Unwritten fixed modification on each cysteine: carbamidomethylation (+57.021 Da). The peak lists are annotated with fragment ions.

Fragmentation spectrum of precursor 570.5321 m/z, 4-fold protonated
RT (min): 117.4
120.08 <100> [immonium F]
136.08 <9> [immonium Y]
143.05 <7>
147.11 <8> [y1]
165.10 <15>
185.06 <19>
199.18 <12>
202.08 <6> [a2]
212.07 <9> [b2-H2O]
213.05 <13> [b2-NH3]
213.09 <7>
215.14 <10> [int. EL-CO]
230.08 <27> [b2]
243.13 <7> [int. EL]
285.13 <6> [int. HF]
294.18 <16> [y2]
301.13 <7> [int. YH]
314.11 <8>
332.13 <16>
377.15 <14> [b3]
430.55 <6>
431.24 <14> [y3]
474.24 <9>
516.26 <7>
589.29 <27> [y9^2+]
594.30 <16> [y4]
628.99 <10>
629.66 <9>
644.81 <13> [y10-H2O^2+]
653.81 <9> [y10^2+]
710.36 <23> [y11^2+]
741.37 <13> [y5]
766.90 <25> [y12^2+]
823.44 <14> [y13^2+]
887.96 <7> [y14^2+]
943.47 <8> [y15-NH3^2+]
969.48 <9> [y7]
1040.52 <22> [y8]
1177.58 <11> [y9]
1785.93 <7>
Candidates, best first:
1) DNFQELLLEHADLFYHFK (confidence 0.99)
Modified residues: none
Formula: C108H151N25O30
Calculated mass: 2278.1059 Da
Protein match: Rho GTPase-activating protein 190 isoform X1 (LOC113498072, A0A7E5VZJ4)
Residues: 512-529
Species: Trichoplusia ni
Residues whose order the peaks leave open: D1-N2, D12-L13

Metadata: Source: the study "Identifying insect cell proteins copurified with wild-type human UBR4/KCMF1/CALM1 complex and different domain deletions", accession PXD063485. Taxonomy: Trichoplusia ni. Experimental condition: strain: High Five cells; material: purified recombinant human UBR4/KCMF1/CALM1 complex with copurified insect proteins; extract: HisTrap affinity and size-exclusion purification. enzyme=trypsin. Instrument: Orbitrap Exploris 480, HCD.